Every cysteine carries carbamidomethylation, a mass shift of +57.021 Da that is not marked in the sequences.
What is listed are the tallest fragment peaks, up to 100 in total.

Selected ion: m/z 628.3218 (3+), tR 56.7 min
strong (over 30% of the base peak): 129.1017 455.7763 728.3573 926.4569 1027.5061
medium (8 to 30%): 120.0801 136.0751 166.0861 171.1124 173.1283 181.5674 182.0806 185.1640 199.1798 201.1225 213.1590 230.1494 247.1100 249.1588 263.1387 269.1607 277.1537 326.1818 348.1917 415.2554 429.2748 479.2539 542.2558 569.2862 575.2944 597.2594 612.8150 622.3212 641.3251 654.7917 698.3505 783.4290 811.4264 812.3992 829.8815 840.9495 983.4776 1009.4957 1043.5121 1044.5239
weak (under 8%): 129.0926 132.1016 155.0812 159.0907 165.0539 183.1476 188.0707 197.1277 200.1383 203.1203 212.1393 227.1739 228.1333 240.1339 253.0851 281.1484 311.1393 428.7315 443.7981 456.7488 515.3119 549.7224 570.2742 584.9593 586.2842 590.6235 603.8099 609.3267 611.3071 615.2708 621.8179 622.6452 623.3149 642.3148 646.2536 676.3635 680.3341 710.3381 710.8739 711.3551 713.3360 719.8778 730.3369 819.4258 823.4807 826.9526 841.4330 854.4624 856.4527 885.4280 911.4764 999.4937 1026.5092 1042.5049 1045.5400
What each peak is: 132.1016 is y1, 197.1277 is a2, 269.1607 is y2, 326.1818 is y3, 428.7315 is y8++, 479.2539 is y9++, 542.2558 is y5, 612.8150 is b11-H2O++, 621.8179 is b11++, 622.3212 is prec-H2O+++, 622.6452 is prec-NH3+++, 623.3149 is y6-H2O, 641.3251 is y6, 680.3341 is b6-H2O, 698.3505 is b6, 728.3573 is y7, 811.4264 is b7, 856.4527 is y8, 926.4569 is b8, 1009.4957 is b9-H2O, 1027.5061 is b9
ID: [Gln->pyro-Glu]-QIRETSLDTKSVSEGHL
Match confidence: firm, 99%
PTMs: cyclisation to pyroglutamate on the N-terminus
Chemical formula: C79H131N23O30
Theoretical neutral mass: 1881.9432 Da
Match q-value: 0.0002
Protein: Glial fibrillary acidic protein (GFAP, P14136)
Location: 388-404
Organism: Homo sapiens
Precursor neutral mass: 1881.944 Da
Residues whose order the peaks leave open: Q1-S6, S13-E14

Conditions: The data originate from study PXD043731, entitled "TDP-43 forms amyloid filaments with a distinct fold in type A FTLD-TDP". Sample source (organism): Homo sapiens. The protein sample was treated with chymotrypsin for digestion. How were the spectra acquired? On Orbitrap Eclipse, using HCD.